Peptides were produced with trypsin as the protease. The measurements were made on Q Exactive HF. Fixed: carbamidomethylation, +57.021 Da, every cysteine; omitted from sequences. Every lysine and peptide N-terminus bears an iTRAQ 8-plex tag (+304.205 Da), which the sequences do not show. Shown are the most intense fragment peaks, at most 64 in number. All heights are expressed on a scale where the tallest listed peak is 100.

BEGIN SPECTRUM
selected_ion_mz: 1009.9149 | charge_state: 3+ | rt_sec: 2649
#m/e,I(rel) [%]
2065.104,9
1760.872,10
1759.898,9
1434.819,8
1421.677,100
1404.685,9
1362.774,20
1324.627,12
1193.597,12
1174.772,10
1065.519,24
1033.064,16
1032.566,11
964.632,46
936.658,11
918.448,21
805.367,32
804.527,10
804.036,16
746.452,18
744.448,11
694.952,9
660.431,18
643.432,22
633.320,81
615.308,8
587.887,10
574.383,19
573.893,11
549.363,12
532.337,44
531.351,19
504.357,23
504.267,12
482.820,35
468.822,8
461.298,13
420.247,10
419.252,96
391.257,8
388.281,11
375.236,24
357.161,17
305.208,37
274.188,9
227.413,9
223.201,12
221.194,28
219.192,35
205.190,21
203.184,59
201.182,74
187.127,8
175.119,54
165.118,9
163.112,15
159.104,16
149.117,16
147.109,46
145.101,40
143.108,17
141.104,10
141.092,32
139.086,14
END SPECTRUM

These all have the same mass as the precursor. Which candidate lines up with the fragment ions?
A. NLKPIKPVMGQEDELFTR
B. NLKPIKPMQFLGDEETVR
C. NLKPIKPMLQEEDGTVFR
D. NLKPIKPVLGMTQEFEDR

Result: B, NLKPIKPMQFLGDEETVR.

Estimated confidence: 0.99
Assigned peaks:
m/z 175.119: y1
m/z 274.188: y2
m/z 375.236: y3
m/z 633.320: y5
m/z 805.367: y7
m/z 918.448: y8
m/z 1065.519: y9
m/z 1193.597: y10
m/z 1324.627: y11
m/z 1421.677: y12
m/z 1032.566: y15²⁺
m/z 419.252: b1
m/z 532.337: b2
m/z 964.632: b3
m/z 482.820: b3²⁺
m/z 531.351: b4²⁺
m/z 1174.772: b5
m/z 587.887: b5²⁺
m/z 804.036: b6²⁺
m/z 615.308: y5-H2O
m/z 391.257: a1
m/z 936.658: a3
m/z 357.161: int PMQ
m/z 1033.064: y15²⁺+i